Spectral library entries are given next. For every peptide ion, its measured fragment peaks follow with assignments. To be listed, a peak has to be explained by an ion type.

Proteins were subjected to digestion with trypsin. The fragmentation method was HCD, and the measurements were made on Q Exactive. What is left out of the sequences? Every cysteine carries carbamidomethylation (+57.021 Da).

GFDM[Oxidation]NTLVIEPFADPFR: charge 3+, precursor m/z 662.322
175.119	18.82 y1
177.102	6.15 a2
185.165	5.51 int LV-CO
213.160	4.70 int LV
215.139	6.39 int TL
217.133	19.85 int PF-CO
243.134	6.67 int IE
245.129	11.24 int PF
263.070	3.31 int DM[Oxidation]
402.213	7.73 y3-NH3
419.240	100.00 y3
425.216	17.40 y7²⁺
431.193	8.07 int PFAD
534.267	6.26 y4
605.304	17.24 y5
682.248	3.78 b6
752.372	14.37 y6
777.320	4.06 b7-H2O
778.310	6.74 b7-NH3
795.333	5.49 b7
849.426	55.08 y7
876.390	5.90 b8-H2O
877.374	5.13 b8-NH3
894.399	4.18 b8
1091.550	3.92 y9
Confidence: high, 99%

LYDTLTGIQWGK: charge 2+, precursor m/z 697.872
101.071	7.50 imm(Q)
129.102	23.73 y1-H2O
130.086	7.99 y1-NH3
136.076	100.00 imm(Y)
143.118	7.12 int GI-CO
147.113	13.11 y1
159.091	9.42 imm(W)
171.113	4.62 int GI
187.144	14.62 int TL-CO
197.128	10.52 int TL-H2O
204.134	17.13 y2
215.139	14.77 int TL
217.082	9.12 int DT
249.159	52.98 a2
272.159	4.62 int LTG
277.154	12.67 b2
279.097	6.20 int YD
299.171	4.47 int GIQ
362.134	6.76 int YDT-H2O
380.144	5.47 int YDT
390.213	20.36 y3
392.181	6.90 b3
500.262	5.80 y4-H2O
501.244	8.70 y4-NH3
518.271	8.03 y4
688.376	10.02 y6
789.423	18.19 y7
902.508	5.40 y8
1003.557	4.86 y9
1118.582	9.12 y10
Confidence: high, 99%

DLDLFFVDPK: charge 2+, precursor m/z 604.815
84.081	10.48 imm(K-NH3)
86.097	57.23 imm(L/I)
88.040	5.06 a1
120.081	30.69 imm(F)
129.102	16.48 y1-H2O
130.086	6.18 y1-NH3
147.113	15.08 y1
201.123	100.00 a2
226.155	10.23 y2-H2O
229.118	32.81 b2
233.165	4.02 int LF-CO
244.165	75.24 y2
261.159	4.20 int LF
267.149	5.24 int FF-CO
295.144	5.40 int FF
344.145	25.29 b3
359.192	5.20 y3
362.170	3.29 int FVD
376.187	7.70 int DLF
509.241	3.28 int FFVD
752.396	9.32 y6
980.512	4.17 y8
Confidence: high, 99%

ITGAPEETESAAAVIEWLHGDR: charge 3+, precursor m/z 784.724
175.119	36.23 y1
185.165	11.31 int VI-CO
187.144	43.97 a2
197.128	33.11 b2-H2O
199.108	37.13 int PE-CO
212.103	13.23 int TGA-H2O
213.087	11.04 int ET-H2O
213.160	10.63 int VI
215.139	43.36 b2
227.102	57.28 int PE
230.113	27.56 int TGA
231.098	11.83 int ET
254.150	100.00 b3-H2O
272.160	40.14 b3
315.203	32.30 a4
343.197	17.48 b4
347.167	35.11 y3
356.145	50.34 int PEE
457.192	18.18 int PEET
484.226	47.41 y4
586.233	14.66 int PEETE
597.310	26.90 y5
912.431	37.82 y7
1005.486	19.68 y18²⁺
1005.983	26.64 y18²⁺ M+1
1025.516	51.03 y8
1124.588	24.19 y9
1195.624	20.56 y10
1196.625	23.13 y10 M+1
1266.660	25.22 y11
1337.696	13.54 y12
1424.731	15.98 y13
Confidence: high, 99%